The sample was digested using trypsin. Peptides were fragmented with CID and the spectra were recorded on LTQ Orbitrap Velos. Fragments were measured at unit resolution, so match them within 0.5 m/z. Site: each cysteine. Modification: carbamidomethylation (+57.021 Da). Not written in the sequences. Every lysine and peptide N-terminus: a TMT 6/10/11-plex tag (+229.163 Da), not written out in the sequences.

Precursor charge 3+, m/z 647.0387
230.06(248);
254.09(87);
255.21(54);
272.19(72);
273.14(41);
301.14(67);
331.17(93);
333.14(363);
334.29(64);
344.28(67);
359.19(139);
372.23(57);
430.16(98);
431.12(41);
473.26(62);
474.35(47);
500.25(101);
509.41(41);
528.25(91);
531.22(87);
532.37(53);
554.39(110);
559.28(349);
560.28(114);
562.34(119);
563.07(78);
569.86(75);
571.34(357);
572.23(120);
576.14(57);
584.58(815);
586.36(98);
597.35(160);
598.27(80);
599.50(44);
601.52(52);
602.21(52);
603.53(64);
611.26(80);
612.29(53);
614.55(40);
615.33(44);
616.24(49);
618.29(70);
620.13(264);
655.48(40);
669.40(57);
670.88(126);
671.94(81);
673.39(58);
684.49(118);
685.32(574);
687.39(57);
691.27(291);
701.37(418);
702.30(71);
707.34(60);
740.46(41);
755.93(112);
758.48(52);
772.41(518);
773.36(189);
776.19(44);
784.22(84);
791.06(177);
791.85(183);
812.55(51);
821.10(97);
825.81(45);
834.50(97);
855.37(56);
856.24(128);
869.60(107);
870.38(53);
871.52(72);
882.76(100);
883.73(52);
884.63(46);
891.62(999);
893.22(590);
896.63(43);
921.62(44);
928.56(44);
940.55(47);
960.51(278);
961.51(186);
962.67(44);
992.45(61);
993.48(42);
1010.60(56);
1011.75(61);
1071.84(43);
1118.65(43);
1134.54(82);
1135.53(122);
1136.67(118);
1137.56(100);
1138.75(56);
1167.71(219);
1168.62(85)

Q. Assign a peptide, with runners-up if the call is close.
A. EAEAAAPAAKPTTPR, probability 0.99

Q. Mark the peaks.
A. y(2) (272.19) | y(5) (571.34) | y(6) (928.56) | y(7) 2+ (500.25) | y(9) (1167.71) | y(9) 2+ (584.58) | y(10) 2+ (620.13) | y(11) 2+ (655.48) | y(12) 2+ (691.27) | y(13) 2+ (755.93) | y(14) 2+ (791.06) | b(1) (359.19) | b(2) (430.16) | b(3) (559.28) | b(5) (701.37) | b(6) (772.41) | b(7) (869.60) | b(8) (940.55) | b(10) 2+ (685.32) | b(12) 2+ (784.22) | b(13) 2+ (834.50) | y(2)-H2O (254.09) | a(1) (331.17) | a(3) (531.22) | b(3) isotope (560.28) | y(5) isotope (572.23) | b(5) isotope (702.30) | b(6) isotope (773.36) | y(9) isotope (1168.62)

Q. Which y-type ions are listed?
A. y2, y5, y6, y7, y9, y10, y11, y12, y13 and y14.

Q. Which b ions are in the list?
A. b1, b2, b3, b5, b6, b7, b8, b10, b12 and b13.

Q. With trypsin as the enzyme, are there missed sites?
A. The peptide contains none.